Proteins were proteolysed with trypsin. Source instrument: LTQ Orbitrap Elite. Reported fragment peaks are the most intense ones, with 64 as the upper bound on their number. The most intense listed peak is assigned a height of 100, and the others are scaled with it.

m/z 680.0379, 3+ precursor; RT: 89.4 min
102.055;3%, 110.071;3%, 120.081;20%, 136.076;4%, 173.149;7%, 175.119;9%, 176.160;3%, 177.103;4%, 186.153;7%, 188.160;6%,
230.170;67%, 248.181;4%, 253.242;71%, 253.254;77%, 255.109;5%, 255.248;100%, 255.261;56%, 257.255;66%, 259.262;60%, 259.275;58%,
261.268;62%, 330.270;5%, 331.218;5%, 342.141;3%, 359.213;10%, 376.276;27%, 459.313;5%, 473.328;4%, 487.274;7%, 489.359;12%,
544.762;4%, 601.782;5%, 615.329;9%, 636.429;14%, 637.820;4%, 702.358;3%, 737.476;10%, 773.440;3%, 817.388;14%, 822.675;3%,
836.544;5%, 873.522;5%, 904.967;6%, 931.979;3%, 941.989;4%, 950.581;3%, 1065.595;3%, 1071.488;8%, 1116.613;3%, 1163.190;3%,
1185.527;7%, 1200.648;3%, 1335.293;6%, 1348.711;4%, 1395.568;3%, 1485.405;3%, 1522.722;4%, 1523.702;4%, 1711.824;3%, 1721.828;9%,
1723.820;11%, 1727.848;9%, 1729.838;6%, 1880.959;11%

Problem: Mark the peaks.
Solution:
m/z 376.28: y1+
m/z 489.36: y2+
m/z 636.43: y3+
m/z 737.48: y4+
m/z 836.54: y5+
m/z 950.58: y6+
m/z 359.21: b1+
m/z 487.27: b2+
m/z 615.33: b3+
m/z 702.36: b4+
m/z 817.39: b5+
m/z 544.76: b7++
m/z 601.78: b8++
m/z 1071.49: b7-NH3+
m/z 1185.53: b8-NH3+
m/z 331.22: a1+
m/z 102.06: Imm-E
m/z 120.08: Imm-F
m/z 230.17: tag ion

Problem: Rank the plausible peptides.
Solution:
1. (+229.16)-EQQSDRDNVTFLK(+229.16), confident